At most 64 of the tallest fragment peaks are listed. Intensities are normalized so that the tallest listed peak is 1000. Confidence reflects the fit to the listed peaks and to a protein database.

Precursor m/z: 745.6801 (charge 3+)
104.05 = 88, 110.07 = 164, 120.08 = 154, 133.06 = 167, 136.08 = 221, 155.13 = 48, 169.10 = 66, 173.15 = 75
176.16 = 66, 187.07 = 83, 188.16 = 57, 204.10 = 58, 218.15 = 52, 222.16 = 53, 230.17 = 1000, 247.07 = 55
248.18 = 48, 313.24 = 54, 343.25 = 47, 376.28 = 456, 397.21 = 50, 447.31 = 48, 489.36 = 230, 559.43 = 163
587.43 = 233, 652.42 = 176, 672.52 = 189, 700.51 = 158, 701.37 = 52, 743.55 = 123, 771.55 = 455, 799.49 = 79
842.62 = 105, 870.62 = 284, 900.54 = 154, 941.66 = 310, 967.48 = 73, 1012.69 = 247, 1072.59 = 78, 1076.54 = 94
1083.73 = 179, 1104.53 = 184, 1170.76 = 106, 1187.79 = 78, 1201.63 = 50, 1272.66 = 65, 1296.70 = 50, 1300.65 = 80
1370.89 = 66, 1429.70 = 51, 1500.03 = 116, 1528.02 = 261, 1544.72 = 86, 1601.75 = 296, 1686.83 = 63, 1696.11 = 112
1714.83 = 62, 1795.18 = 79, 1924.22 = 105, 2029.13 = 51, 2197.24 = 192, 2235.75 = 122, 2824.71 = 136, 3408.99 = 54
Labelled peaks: 133.06 = y1 +N, 204.10 = y2 +A, 967.48 = b6, 1104.53 = b7 +H, 1300.65 = b9 +PV, 1429.70 = b10 +E, 1544.72 = b11 +D, 1601.75 = b12 +G, 1714.83 = b13 +I, 187.07 = y2-NH3, 1076.54 = a7, 1272.66 = a9, 1686.83 = a13, 104.05 = imm(M), 110.07 = imm(H), 120.08 = imm(F), 230.17 = whole tag
Best match: [+229.1629]-FTLDC[+57.0215]THPVEDGIMDAAN [secure, 99%]
Calculated mass: 2234.0187 Da; Precursor error: -0.1 ppm; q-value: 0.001; From protein: Large ribosomal subunit protein eL22 (RPL22, P35268); Location: 21-38; Taxon: Homo sapiens; Precursor neutral mass: 2234.018 Da; Residues the ladder does not order: F1-T6, P8-V9, M14-A16

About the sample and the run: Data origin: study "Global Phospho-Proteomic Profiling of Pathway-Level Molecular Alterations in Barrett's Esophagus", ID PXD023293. Source organism: Homo sapiens. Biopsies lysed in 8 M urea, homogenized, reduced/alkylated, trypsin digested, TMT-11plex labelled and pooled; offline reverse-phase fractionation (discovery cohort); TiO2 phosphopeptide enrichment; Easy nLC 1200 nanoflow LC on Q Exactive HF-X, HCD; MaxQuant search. Conditions of this sample: material: esophageal biopsy; multiplexed: Barrett's esophagus, paired adjacent normal and non-Barrett's control biopsies. Proteins were proteolysed with trypsin. The mass spectrometer used for acquisition was Q Exactive HF-X. Note that fragments of known charge are reported as if singly charged.